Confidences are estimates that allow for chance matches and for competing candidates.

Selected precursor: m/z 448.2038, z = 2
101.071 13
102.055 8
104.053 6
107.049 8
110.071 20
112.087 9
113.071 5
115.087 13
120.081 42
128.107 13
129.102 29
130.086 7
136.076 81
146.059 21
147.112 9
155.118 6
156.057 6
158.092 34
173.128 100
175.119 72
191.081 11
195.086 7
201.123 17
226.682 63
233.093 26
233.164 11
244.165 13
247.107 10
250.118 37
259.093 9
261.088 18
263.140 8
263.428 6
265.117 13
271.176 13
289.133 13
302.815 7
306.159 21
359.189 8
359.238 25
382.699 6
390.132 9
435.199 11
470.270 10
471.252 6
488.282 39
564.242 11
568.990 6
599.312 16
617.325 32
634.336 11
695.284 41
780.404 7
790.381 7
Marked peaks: 102.06 is Imm-E; 104.05 is Imm-M; 112.09 is Imm-R-NH3; 158.09 is y1-NH3; 173.13 is a2; 175.12 is y1; 201.12 is b2; 289.13 is y2-NH3; 306.16 is y2; 390.13 is MEE internal; 435.20 is y3; 564.24 is y4; 695.28 is y5
Match: TVMEEMR (0.99)
Chemical formula: C35H62N10O13S2
Mass error: -1.0 ppm
Backbone bonds with an ion: 5 of 6
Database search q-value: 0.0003
Protein match: Cysteine--tRNA ligase, cytoplasmic (CARS1, P49589)
Residues: 513-519
Observed mass: 894.393 Da
Residues the ladder does not order: T1-V2

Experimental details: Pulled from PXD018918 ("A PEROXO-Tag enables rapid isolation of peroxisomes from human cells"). The specimen is from Homo sapiens. Enzyme: trypsin. Spectra from Q Exactive HF-X.